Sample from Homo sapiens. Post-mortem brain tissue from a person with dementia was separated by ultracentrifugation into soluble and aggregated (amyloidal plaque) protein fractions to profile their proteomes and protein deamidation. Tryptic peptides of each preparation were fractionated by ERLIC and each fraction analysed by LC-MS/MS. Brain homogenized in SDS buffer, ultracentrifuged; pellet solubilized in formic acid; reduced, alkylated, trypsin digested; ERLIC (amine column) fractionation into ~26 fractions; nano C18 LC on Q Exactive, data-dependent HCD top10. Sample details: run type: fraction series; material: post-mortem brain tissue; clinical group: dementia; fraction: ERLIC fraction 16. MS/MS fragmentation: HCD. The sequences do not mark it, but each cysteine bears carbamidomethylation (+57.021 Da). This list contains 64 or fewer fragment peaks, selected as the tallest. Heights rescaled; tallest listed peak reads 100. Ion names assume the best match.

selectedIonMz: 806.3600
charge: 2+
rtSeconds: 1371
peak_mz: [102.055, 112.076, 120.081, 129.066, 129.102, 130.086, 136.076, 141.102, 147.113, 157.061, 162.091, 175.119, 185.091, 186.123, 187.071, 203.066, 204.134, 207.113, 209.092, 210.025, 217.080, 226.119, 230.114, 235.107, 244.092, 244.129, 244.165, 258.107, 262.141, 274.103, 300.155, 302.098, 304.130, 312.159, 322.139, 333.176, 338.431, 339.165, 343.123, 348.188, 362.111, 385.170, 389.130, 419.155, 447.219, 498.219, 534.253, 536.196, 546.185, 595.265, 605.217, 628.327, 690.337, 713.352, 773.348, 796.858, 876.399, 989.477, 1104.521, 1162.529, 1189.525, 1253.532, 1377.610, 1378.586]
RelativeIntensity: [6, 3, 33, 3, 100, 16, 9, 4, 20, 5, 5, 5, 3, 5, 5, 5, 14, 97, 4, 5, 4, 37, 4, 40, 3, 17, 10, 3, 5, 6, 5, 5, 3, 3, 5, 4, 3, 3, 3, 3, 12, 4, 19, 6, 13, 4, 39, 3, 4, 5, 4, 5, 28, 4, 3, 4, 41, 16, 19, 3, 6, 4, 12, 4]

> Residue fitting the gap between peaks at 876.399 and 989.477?
The two peaks differ by 113.078; this matches leucine or isoleucine (L/I), residue mass 113.084.

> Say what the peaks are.
147.113: y1 +K
204.134: y2 +G
333.176: y3 +E
447.219: y5 +GG
534.253: y6 +S
690.337: y8 +GV
876.399: y10 +AD
989.477: y11 +L
1104.521: y12 +D
1377.610: y15 +SDA
235.107: b2 +SF
322.139: b3 +S
129.102: y1-H2O
130.086: y1-NH3
186.123: y2-H2O
304.130: b3-H2O
419.155: b4-H2O
605.217: b6-H2O
207.113: a2
187.071: DA internal
203.066: SD internal
226.119: GVS-H2O internal
244.092: ADG internal
244.129: GVS internal
274.103: SDA internal
300.155: ADL internal
302.098: DAD internal
389.130: SDAD internal
102.055: Imm-E
120.081: Imm-F

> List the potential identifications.
  SFSDADLADGVSGGEGK [99%]

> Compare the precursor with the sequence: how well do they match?
Computed m/z 806.3603, giving -0.3 ppm error.